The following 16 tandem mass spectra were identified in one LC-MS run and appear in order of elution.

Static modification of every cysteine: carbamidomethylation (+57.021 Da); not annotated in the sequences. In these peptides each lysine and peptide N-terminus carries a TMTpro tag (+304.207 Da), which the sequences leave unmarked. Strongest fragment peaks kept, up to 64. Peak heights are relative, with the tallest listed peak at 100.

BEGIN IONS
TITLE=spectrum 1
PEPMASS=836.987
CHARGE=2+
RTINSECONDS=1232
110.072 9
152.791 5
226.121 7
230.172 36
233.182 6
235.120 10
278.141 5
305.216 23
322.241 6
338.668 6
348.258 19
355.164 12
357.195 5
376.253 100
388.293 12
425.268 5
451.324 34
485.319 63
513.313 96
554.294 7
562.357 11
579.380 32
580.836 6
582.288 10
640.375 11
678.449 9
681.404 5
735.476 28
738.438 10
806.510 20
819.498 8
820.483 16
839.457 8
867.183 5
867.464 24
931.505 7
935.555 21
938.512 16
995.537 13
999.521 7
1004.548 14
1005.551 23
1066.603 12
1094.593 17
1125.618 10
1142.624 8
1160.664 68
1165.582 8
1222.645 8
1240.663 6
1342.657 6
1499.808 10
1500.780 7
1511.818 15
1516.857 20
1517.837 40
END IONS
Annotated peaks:
* 451.324 = y1
* 579.380 = y2
* 678.449 = y3
* 735.476 = y4
* 806.510 = y5
* 935.555 = y6
* 1160.664 = y8
* 580.836 = y8^2+
* 376.253 = b1
* 513.313 = b2
* 867.464 = b5
* 938.512 = b6
* 995.537 = b7
* 1094.593 = b8
* 1222.645 = b9
* 562.357 = y2-17
* 348.258 = a1
* 485.319 = a2
* 1066.603 = a8
* 226.121 = PQ internal
* 235.120 = HP internal
* 355.164 = PQE internal
* 582.288 = PQEAGV internal
* 110.072 = imm H
* 305.216 = tag ion
Shortlist:
#1 AHPQEAGVQK, probability 0.99

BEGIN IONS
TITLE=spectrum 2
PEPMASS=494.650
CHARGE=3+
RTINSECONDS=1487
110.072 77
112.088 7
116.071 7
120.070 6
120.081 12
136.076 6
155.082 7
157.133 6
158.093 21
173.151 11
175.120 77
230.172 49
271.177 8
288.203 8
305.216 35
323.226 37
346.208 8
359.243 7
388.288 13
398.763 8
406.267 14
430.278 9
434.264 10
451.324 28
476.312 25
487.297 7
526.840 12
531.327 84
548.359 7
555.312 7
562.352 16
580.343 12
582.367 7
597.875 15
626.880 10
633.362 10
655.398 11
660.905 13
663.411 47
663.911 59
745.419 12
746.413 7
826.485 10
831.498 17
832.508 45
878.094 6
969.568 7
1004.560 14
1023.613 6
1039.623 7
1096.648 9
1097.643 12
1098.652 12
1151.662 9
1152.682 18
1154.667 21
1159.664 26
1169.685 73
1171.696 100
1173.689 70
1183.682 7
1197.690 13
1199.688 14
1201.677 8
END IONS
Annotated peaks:
* 175.120 = y1
* 288.203 = y2
* 359.243 = y3
* 430.278 = y4
* 531.327 = y5
* 745.419 = y7
* 476.312 = b3^2+
* 526.840 = b4^2+
* 562.352 = b5^2+
* 597.875 = b6^2+
* 158.093 = y1-17
* 271.177 = y2-17
* 112.088 = imm R-17
* 305.216 = tag ion
Shortlist:
#1 KVDTAALR, probability 0.99

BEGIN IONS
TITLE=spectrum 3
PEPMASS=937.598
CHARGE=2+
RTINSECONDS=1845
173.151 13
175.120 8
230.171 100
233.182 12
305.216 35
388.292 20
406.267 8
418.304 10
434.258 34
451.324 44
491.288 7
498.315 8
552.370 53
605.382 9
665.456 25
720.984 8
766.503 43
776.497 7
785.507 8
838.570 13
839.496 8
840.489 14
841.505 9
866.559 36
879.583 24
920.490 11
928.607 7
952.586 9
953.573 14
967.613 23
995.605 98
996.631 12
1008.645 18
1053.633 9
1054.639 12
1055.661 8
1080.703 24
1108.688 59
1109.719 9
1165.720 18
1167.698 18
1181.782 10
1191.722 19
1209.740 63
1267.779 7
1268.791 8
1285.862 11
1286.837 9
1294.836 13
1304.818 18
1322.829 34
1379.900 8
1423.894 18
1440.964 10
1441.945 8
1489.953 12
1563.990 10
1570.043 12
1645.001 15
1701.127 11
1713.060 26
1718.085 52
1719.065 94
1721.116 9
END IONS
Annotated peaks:
* 451.324 = y1
* 552.370 = y2
* 665.456 = y3
* 766.503 = y4
* 879.583 = y5
* 1008.645 = y6
* 434.258 = b1
* 866.559 = b2
* 995.605 = b3
* 1108.688 = b4
* 1209.740 = b5
* 605.382 = b5^2+
* 1322.829 = b6
* 1423.894 = y7-17
* 1191.722 = b5-18
* 1304.818 = b6-18
* 406.267 = a1
* 838.570 = a2
* 967.613 = a3
* 1080.703 = a4
* 1294.836 = a6
* 305.216 = tag ion
Shortlist:
#1 EKEITITK, probability 0.99

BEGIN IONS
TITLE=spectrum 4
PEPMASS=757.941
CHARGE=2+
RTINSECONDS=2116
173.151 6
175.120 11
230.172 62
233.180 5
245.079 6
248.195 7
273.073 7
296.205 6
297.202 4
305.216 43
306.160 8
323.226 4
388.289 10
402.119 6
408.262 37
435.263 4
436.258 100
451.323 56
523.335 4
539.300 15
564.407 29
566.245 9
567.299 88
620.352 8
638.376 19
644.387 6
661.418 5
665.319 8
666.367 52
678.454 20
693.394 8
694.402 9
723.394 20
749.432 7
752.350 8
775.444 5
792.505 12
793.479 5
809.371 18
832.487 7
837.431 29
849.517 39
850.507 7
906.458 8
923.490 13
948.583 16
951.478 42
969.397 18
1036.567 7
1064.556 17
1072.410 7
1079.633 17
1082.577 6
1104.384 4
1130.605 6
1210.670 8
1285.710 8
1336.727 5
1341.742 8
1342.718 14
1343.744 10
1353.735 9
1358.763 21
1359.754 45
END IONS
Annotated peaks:
* 451.323 = y1
* 564.407 = y2
* 678.454 = y3
* 792.505 = y4
* 849.517 = y5
* 948.583 = y6
* 1079.633 = y7
* 436.258 = b1
* 567.299 = b2
* 666.367 = b3
* 723.394 = b4
* 837.431 = b5
* 951.478 = b6
* 1064.556 = b7
* 661.418 = y3-17
* 832.487 = y5-17
* 408.262 = a1
* 539.300 = a2
* 638.376 = a3
* 1036.567 = a7
* 749.432 = precursor-17^2+
* 305.216 = tag ion
Shortlist:
#1 MMVGNNLK, probability 0.99

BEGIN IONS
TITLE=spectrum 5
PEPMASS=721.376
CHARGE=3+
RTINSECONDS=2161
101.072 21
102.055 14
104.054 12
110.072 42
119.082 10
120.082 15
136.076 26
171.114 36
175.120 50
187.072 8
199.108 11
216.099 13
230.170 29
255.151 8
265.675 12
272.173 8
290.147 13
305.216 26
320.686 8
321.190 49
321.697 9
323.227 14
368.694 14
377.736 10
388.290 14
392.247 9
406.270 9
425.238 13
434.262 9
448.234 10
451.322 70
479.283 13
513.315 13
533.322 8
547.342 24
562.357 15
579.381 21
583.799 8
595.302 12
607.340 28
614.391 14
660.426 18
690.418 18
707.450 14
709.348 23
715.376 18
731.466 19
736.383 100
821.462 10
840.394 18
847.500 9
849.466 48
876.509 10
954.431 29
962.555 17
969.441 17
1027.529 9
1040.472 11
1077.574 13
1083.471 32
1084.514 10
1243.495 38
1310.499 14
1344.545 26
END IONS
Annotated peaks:
* 451.322 = y1
* 579.381 = y2
* 392.247 = b1
* 479.283 = b2
* 607.340 = b3
* 736.383 = b4
* 849.466 = b5
* 962.555 = b6
* 1077.574 = b7
* 562.357 = y2-17
* 690.418 = y3-17
* 821.462 = y4-17
* 715.376 = precursor-18^3+
* 101.072 = imm Q
* 102.055 = imm E
* 104.054 = imm M
* 305.216 = tag ion
Shortlist:
#1 SSQELLDCSMQQK, probability 0.99

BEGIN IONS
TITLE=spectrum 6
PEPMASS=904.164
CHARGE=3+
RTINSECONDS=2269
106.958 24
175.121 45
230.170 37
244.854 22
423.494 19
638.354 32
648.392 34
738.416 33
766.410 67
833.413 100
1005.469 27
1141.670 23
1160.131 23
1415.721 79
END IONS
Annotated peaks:
* 175.121 = y1
* 833.413 = y8
* 1005.469 = y10
* 1415.721 = y14
* 638.354 = b3
* 766.410 = b4
* 648.392 = b6^2+
* 738.416 = a4
Shortlist:
#1 GEFQPKPSILGDSGISGQER, probability 0.90

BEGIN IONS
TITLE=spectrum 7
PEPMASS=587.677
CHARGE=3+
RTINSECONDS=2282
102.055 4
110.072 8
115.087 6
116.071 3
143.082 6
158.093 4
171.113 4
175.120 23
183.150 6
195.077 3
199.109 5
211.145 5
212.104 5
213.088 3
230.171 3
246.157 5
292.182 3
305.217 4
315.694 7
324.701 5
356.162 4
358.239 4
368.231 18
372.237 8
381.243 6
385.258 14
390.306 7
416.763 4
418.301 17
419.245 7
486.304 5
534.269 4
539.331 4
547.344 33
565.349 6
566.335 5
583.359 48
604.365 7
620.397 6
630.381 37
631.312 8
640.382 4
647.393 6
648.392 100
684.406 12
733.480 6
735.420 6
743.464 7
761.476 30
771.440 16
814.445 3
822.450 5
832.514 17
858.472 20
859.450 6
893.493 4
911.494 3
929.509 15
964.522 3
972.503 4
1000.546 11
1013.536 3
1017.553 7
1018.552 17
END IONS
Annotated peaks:
* 175.120 = y1
* 385.258 = y3
* 486.304 = y4
* 583.359 = y5
* 292.182 = y5^2+
* 684.406 = y6
* 771.440 = y7
* 858.472 = y8
* 929.509 = y9
* 1000.546 = y10
* 418.301 = b1
* 547.344 = b2
* 648.392 = b3
* 761.476 = b4
* 832.514 = b5
* 158.093 = y1-17
* 368.231 = y3-17
* 565.349 = y5-18
* 566.335 = y5-17
* 911.494 = y9-18
* 630.381 = b3-18
* 743.464 = b4-18
* 390.306 = a1
* 620.397 = a3
* 733.480 = a4
* 115.087 = AA-28 internal
* 143.082 = AA internal
* 171.113 = TP-28 internal
* 183.150 = PI-28 internal
* 199.109 = TP internal
* 211.145 = PI internal
* 102.055 = imm E
* 305.217 = tag ion
Shortlist:
#1 IETIAASSTPTPIR, probability 0.99

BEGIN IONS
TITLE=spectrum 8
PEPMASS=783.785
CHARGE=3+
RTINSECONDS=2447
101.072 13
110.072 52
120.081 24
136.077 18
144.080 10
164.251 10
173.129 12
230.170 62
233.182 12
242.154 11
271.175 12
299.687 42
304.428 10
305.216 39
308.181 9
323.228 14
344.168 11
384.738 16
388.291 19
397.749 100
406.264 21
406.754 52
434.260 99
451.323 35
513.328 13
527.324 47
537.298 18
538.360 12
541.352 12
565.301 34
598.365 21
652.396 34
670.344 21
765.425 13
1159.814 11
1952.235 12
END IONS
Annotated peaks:
* 451.323 = y1
* 652.396 = y3
* 271.175 = b2^2+
* 598.365 = b3
* 299.687 = b3^2+
* 406.754 = b5^2+
* 527.324 = b7^2+
* 397.749 = b5-18^2+
* 101.072 = imm Q
* 110.072 = imm H
* 305.216 = tag ion
Shortlist:
#1 VHGLTLQISEDSLSNK, probability 0.90

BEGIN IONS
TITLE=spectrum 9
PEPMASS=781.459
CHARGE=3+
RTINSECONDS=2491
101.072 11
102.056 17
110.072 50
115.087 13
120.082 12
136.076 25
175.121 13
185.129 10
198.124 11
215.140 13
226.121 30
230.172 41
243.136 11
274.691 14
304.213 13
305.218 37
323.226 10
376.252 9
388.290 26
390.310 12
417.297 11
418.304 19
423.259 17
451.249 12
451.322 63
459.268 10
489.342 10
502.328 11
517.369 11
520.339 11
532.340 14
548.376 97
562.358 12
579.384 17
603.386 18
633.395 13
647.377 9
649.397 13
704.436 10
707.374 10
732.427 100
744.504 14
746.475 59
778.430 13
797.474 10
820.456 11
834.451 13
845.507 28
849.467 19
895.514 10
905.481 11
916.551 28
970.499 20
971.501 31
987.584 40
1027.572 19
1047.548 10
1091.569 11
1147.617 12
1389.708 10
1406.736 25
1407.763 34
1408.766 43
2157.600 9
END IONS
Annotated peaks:
* 451.322 = y1
* 548.376 = y2
* 274.691 = y2^2+
* 746.475 = y4
* 376.252 = b1
* 489.342 = b2
* 603.386 = b4
* 732.427 = b5
* 845.507 = b6
* 916.551 = b7
* 987.584 = b8
* 797.474 = y13-17^2+
* 101.072 = imm Q
* 102.056 = imm E
* 305.218 = tag ion
Shortlist:
#1 ALGGELAAIPSSPQPTPK, probability 0.99

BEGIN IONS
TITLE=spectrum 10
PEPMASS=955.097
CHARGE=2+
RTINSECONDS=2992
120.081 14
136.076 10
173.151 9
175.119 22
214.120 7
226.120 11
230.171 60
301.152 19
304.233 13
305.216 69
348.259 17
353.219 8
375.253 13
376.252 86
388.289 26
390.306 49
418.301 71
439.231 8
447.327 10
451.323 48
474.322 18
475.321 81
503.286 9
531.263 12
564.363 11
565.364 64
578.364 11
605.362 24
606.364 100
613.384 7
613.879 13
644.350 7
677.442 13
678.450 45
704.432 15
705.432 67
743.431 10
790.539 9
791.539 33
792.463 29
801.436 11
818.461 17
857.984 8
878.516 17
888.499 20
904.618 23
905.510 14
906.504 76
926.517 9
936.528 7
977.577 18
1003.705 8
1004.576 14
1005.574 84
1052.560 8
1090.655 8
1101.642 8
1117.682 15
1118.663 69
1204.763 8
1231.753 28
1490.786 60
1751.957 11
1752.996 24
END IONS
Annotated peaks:
* 451.323 = y1
* 565.364 = y2
* 678.450 = y3
* 791.539 = y4
* 904.618 = y5
* 1204.763 = y8
* 376.252 = b1
* 475.321 = b2
* 606.364 = b3
* 705.432 = b4
* 792.463 = b5
* 906.504 = b6
* 1005.574 = b7
* 1118.663 = b8
* 1231.753 = b9
* 888.499 = b6-18
* 1101.642 = b8-17
* 348.259 = a1
* 447.327 = a2
* 578.364 = a3
* 878.516 = a6
* 977.577 = a7
* 214.120 = NV internal
* 301.152 = VSN internal
* 305.216 = tag ion
Shortlist:
#1 AVMVSNVLLINK, probability 0.99

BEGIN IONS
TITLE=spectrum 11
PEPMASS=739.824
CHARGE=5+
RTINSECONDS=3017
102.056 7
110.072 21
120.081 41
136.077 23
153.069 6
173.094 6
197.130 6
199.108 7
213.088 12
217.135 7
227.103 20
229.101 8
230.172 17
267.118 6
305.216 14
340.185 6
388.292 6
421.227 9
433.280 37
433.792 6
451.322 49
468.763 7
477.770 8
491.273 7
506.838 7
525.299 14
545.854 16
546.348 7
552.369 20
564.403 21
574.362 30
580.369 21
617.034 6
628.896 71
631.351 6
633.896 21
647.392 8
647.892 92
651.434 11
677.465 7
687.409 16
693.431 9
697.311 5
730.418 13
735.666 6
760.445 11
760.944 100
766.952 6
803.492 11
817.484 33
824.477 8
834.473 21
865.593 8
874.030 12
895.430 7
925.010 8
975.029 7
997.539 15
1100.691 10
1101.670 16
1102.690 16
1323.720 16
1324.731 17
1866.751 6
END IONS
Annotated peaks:
* 451.322 = y1
* 580.369 = y2
* 506.838 = y3^2+
* 628.896 = y5^2+
* 693.431 = y6^2+
* 766.952 = y7^2+
* 824.477 = y8^2+
* 975.029 = y11^2+
* 865.593 = b2
* 545.854 = b4^2+
* 574.362 = b5^2+
* 647.892 = b6^2+
* 760.944 = b8^2+
* 817.484 = b9^2+
* 874.030 = b10^2+
* 687.409 = b7-18^2+
* 173.094 = TA internal
* 199.108 = PE-28 internal
* 227.103 = PE internal
* 102.056 = imm E
* 120.081 = imm F
* 305.216 = tag ion
Shortlist:
#1 KQPQGFPEILTAEDFEPFKEK, probability 0.99

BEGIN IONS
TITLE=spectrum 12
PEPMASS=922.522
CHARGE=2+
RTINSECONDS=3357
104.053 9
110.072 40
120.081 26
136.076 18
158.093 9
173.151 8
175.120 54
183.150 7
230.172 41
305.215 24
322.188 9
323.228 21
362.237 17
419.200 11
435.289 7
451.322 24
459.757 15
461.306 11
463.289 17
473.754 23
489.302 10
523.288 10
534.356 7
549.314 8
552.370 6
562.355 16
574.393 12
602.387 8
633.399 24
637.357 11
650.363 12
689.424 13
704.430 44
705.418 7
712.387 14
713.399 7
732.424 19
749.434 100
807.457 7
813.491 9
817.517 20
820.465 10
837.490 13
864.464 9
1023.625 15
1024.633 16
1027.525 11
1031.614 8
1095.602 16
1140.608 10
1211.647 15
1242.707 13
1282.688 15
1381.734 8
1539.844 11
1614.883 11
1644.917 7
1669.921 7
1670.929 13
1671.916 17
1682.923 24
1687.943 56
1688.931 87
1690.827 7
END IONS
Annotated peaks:
* 175.120 = y1
* 322.188 = y2
* 549.314 = y4
* 650.363 = y5
* 749.434 = y6
* 864.464 = y7
* 1027.525 = y8
* 1140.608 = y9
* 1211.647 = y10
* 1282.688 = y11
* 362.237 = b1
* 463.289 = b2
* 562.355 = b3
* 633.399 = b4
* 704.430 = b5
* 817.517 = b6
* 1095.602 = b8
* 1669.921 = b13
* 158.093 = y1-17
* 419.200 = y3-17
* 435.289 = a2
* 534.356 = a3
* 120.081 = imm F
* 136.076 = imm Y
* 305.215 = tag ion
Shortlist:
#1 GTVAAIYDVTLNFR, probability 0.99

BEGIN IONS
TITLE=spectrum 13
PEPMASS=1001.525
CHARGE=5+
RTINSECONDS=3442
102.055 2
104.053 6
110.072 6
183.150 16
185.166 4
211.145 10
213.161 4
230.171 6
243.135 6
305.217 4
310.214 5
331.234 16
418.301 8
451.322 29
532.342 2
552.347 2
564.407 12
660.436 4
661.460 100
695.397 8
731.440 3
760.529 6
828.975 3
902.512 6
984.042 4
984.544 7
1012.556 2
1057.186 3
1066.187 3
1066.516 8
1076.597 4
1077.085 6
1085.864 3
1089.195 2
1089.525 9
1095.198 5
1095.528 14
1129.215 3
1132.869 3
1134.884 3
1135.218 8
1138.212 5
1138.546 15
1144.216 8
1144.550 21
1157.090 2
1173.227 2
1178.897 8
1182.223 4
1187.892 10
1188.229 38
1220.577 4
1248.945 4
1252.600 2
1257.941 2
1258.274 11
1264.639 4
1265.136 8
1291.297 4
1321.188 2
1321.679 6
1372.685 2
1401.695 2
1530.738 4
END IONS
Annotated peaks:
* 451.322 = y1
* 564.407 = y2
* 661.460 = y3
* 331.234 = y3^2+
* 760.529 = y4
* 418.301 = b1
* 532.342 = b2
* 731.440 = b4
* 695.397 = b10^2+
* 828.975 = b13^2+
* 902.512 = b14^2+
* 984.042 = b15^2+
* 1012.556 = b16^2+
* 1076.597 = b17^2+
* 1264.639 = b20^2+
* 1321.188 = b21^2+
* 1066.187 = b26^3+
* 1095.198 = b27^3+
* 1144.216 = b28^3+
* 1187.892 = b29^3+
* 1257.941 = b31^3+
* 183.150 = PI-28 internal
* 185.166 = IV-28 internal
* 211.145 = PI internal
* 213.161 = IV internal
* 243.135 = EI internal
* 310.214 = PIV internal
* 102.055 = imm E
* 104.053 = imm M
* 110.072 = imm H
* 305.217 = tag ion
* 984.544 = b15^2+ iso1
* 1066.516 = b26^3+ iso1
* 1095.528 = b27^3+ iso1
* 1144.550 = b28^3+ iso1
* 1188.229 = b29^3+ iso1
* 1265.136 = b20^2+ iso1
* 1321.679 = b21^2+ iso1
Shortlist:
#1 LNQATVTSNRPGLFYGQCSEICGSNHSFMPIVLEMVPLK, probability 0.99

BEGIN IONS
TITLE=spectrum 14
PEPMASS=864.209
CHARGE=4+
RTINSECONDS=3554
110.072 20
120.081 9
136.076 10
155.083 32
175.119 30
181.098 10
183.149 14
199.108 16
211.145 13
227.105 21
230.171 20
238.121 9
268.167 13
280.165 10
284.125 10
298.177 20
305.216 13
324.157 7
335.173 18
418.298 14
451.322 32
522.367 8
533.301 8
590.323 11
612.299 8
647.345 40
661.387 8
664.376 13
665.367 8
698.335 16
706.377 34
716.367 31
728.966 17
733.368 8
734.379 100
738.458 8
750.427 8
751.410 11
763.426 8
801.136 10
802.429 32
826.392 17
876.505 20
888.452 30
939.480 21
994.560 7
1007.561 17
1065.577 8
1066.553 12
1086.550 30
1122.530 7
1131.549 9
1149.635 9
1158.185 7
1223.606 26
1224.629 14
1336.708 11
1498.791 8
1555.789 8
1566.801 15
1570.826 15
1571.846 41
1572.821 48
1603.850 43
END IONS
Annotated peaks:
* 175.119 = y1
* 698.335 = y5
* 826.392 = y6
* 939.480 = y7
* 1223.606 = y9
* 612.299 = y9^2+
* 1336.708 = y10
* 1603.850 = y13
* 802.429 = y13^2+
* 1007.561 = y17^2+
* 533.301 = b4
* 590.323 = b5
* 647.345 = b6
* 734.379 = b7
* 888.452 = b9
* 1086.550 = b11
* 716.367 = b7-18
* 706.377 = a7
* 155.083 = PG internal
* 181.098 = PT-18 internal
* 183.149 = PL-28 internal
* 199.108 = PT internal
* 211.145 = PL internal
* 227.105 = PE internal
* 268.167 = LPG internal
* 280.165 = PLS-18 internal
* 284.125 = GPE internal
* 298.177 = PLS internal
* 324.157 = PEP internal
* 110.072 = imm H
* 120.081 = imm F
* 305.216 = tag ion
Shortlist:
#1 GGGGGGSPGPTAGPEPLSLPGILHFIQHEWAR, probability 0.90

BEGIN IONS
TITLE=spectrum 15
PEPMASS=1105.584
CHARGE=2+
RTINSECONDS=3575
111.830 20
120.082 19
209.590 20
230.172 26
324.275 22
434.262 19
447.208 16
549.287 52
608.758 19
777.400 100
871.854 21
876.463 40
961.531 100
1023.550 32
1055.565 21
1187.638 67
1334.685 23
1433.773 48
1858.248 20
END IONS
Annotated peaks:
* 961.531 = y8
* 1187.638 = y10
* 1334.685 = y11
* 1433.773 = y12
* 434.262 = b1
* 549.287 = b2
* 777.400 = b4
* 876.463 = b5
* 1023.550 = b6
* 447.208 = PMAF internal
* 120.082 = imm F
Shortlist:
#1 EDLDVFPEPMAFLNLR, probability 0.90

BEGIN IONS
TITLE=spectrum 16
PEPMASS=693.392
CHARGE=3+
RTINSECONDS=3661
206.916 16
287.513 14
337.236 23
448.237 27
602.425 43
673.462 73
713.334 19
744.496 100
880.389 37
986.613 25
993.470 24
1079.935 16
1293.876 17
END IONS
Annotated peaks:
* 448.237 = y3
* 880.389 = y7
* 993.470 = y8
* 602.425 = b3
* 673.462 = b4
* 744.496 = b5
* 986.613 = b7
Shortlist:
#1 ILAAAIEVLSTEDCIR, probability 0.90

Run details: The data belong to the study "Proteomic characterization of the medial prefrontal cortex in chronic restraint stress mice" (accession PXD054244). Sample organism: Mus musculus. Recorded for this sample: material: medial prefrontal cortex. The sample was digested using trypsin. Note that the instrument was Orbitrap Fusion Lumos.